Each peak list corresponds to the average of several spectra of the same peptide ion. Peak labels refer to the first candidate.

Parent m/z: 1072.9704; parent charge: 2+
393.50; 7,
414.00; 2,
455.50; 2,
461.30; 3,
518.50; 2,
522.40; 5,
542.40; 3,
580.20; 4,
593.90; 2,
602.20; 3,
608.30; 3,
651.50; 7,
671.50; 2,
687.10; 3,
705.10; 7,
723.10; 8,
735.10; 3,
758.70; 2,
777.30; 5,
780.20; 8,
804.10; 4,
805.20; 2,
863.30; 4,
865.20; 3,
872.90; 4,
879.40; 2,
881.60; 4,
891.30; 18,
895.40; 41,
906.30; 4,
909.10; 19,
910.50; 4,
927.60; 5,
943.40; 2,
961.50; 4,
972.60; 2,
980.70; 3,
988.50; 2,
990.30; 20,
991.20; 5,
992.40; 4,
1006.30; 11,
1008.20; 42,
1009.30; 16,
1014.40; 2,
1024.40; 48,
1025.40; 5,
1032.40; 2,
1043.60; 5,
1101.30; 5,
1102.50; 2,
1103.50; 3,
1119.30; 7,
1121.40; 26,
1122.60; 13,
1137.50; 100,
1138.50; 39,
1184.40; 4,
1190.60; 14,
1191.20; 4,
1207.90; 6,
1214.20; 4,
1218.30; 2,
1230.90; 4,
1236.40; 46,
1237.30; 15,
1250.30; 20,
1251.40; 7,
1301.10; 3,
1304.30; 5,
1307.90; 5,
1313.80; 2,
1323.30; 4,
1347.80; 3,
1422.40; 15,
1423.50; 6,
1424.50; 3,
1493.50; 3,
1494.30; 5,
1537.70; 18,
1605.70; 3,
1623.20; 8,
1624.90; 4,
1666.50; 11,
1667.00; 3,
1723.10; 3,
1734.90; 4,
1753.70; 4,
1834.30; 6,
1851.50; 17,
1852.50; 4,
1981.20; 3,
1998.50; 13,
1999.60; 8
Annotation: {"y6": 780.20, "y7": 895.40, "y8": 1024.40, "y9": 1137.50, "y10": 1236.40, "y11": 1422.40, "y12": 1537.70, "y13": 1666.50, "b5": 723.10, "b6": 909.10, "b7": 1008.20, "b8": 1121.40, "b9": 1250.30, "b11": 1494.30, "b12": 1623.20, "b14": 1851.50, "b15": 1998.50, "y8-H2O": 1006.30, "y9-H2O": 1119.30, "y10-H2O": 1218.30, "b5-H2O": 705.10, "b6-H2O": 891.30, "b7-H2O": 990.30, "b7-H2O iso1": 991.20, "b7 iso1": 1009.30, "y8 iso1": 1025.40, "b8 iso1": 1122.60, "y9 iso1": 1138.50, "y10 iso1": 1237.30, "b9 iso1": 1251.40, "y11 iso1": 1423.50, "b15 iso1": 1999.60}
Call: EYWEDWVLEDEEEVFK [confident]
PTMs: none
Calculated monoisotopic mass: 2143.9262 Da
Backbone bonds with an ion: 12 of 15
From protein: Putative aryl-alcohol dehydrogenase C977.14c (SPAC977.14c, Q9P7U2)
Protein's organism: Schizosaccharomyces pombe

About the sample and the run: Species: Schizosaccharomyces pombe. The technique used to fragment the peptides was CID. The fragment scans are low resolution (about ±0.5 m/z).